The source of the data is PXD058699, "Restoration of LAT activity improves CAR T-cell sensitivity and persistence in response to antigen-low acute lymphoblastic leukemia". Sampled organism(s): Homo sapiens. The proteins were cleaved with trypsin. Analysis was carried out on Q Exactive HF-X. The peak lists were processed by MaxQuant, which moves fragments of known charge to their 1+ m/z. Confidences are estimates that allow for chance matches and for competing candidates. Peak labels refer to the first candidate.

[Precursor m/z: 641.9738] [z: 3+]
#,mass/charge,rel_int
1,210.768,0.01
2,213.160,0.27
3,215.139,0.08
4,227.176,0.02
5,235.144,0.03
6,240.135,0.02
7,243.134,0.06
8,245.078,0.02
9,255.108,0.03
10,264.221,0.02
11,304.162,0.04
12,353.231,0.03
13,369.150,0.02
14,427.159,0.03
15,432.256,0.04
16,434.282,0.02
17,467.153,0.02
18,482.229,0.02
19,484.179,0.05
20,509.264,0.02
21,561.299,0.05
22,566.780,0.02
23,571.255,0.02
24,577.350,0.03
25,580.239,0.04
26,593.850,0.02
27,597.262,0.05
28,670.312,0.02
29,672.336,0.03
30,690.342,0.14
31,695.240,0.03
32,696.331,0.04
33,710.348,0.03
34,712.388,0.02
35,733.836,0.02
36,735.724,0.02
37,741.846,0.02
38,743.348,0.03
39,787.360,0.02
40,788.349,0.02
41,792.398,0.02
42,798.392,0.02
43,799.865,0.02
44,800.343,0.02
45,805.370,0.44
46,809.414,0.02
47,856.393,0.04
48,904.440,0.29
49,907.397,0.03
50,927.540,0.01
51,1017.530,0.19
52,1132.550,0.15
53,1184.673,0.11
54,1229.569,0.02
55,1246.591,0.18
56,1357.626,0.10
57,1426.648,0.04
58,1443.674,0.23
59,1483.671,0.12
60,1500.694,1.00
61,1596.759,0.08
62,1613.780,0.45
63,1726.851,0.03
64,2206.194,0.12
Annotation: 213.160 [b_2]; 227.176 [internal LI]; 245.078 [internal DE]; 304.162 [y_2]; 432.256 [y_3]; 509.264 [y_8 2+]; 561.299 [y_4]; 566.780 [y_9 2+]; 571.255 [y_14 3+]; 672.336 [y_5-H2O]; 690.342 [y_5]; 787.360 [y_6-H2O]; 788.349 [y_6-NH3]; 805.370 [y_6]; 809.414 [b_8-H3PO4]; 856.393 [y_14 2+]; 904.440 [y_7]; 907.397 [b_8]; 1017.530 [y_8]; 1132.550 [y_9]; 1229.569 [y_10-NH3]; 1246.591 [y_10]; 1357.626 [y_11-NH3]; 1443.674 [y_12-H3PO4]; 1500.694 [y_13-H3PO4]; 1613.780 [y_14-H3PO4]; 1726.851 [y_15-H3PO4]
Leading candidate: VLIGS[+79.9663]QNDLVDEEKER (prob. 99%)
PTMs: phosphorylation on S5
Error: +0.5 ppm
Bonds covered: 10 of 15
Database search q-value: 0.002
Protein: Protein THEMIS (THEMIS, Q8N1K5)
Protein's organism: Homo sapiens
Neutral mass: 1922.900 Da
Stretches of unproven order: V1-L2, I3-Q6, E15-R16